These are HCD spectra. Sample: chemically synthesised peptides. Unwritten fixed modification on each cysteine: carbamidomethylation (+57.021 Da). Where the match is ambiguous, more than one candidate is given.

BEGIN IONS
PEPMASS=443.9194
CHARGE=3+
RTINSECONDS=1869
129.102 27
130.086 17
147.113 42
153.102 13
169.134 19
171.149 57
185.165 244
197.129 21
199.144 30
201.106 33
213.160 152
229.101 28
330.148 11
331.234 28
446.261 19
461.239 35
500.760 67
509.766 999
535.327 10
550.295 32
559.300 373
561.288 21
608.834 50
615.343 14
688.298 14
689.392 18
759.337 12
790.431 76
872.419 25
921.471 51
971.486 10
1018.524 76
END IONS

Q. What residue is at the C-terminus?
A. Lysine (K)

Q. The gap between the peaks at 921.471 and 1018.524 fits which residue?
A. The interval measures 97.053 and matches proline (P), residue mass 97.053.

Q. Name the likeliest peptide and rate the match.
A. IVVPMTKDDALK
Confidence in the match: almost certain

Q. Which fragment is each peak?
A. y1-H2O+ 129.102, y1-NH3+ 130.086, y1+ 147.113, internal-VP-CO 169.134, internal-VV-CO 171.149, a2+ 185.165, internal-VP 197.129, internal-VV 199.144, internal-PM-CO 201.106, b2+ 213.160, internal-PM 229.101, internal-PMT 330.148, y3+ 331.234, y4+ 446.261, y8++ 461.239, y9-H2O++ 500.760, y9++ 509.766, y10-H2O++ 550.295, y10++ 559.300, y5+ 561.288, y11++ 608.834, internal-PMTKDD 688.298, y7+ 790.431, y8+ 921.471, y9+ 1018.524

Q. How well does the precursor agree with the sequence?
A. The calculated m/z is 443.9197, so the error is -0.8 ppm.